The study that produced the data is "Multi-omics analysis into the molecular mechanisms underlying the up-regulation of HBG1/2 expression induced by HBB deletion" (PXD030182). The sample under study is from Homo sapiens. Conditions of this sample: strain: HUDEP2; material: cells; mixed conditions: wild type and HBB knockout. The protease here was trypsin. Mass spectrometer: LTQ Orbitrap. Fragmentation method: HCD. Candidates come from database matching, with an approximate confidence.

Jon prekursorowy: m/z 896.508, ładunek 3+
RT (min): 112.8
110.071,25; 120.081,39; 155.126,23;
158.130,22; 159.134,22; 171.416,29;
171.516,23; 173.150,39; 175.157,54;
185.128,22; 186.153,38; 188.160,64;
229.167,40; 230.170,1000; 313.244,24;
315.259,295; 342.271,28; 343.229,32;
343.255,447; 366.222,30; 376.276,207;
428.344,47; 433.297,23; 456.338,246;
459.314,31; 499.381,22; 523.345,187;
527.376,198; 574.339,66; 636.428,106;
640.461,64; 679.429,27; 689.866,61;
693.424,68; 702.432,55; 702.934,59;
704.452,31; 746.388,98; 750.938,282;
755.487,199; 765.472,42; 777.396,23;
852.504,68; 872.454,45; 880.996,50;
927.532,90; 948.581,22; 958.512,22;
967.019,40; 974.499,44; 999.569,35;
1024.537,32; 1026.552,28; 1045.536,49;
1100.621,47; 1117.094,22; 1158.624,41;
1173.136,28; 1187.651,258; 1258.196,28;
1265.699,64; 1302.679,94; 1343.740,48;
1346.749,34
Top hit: (tmt)-IIALDGDTK(tmt)N(deam)STFSEIFK(tmt) (99%)
PTMs: a TMT 6/10/11-plex tag on the N-terminus, a TMT 6/10/11-plex tag on K9, deamidation on N10 and a TMT 6/10/11-plex tag on K18
Formula: C114[13C]12H202N23[15N]3O37
Explained intensity: 77%
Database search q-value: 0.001
Measured neutral mass: 2686.502 Da
Order taken from the database: G6-D7, T8-K9
Identified fragments: F immonium at 120.08 | int. IA at 185.13 | tag ion at 230.17 | a(1) at 315.26 | b(1) at 343.26 | y(1) at 376.28 | a(2) at 428.34 | b(2) at 456.34 | int. TK(tmt) at 459.31 | a(3) at 499.38 | y(2) at 523.35 | b(3) at 527.38 | int. DTK(tmt) at 574.34 | y(3) at 636.43 | b(4) at 640.46 | b(9)^2+ at 693.42 | b(10)^2+ at 750.94 | b(5) at 755.49 | y(4) at 765.47 | y(5) at 852.50 | y(11)^2+ at 881.00 | b(7) at 927.53 | y(13)-NH3^2+ at 958.51 | y(13)^2+ at 967.02 | y(6) at 999.57 | y(14)^2+ at 1024.54 | b(15)^2+ at 1026.55 | y(7) at 1100.62 | y(17)^2+ at 1173.14 | y(8) at 1187.65 | y(9) at 1302.68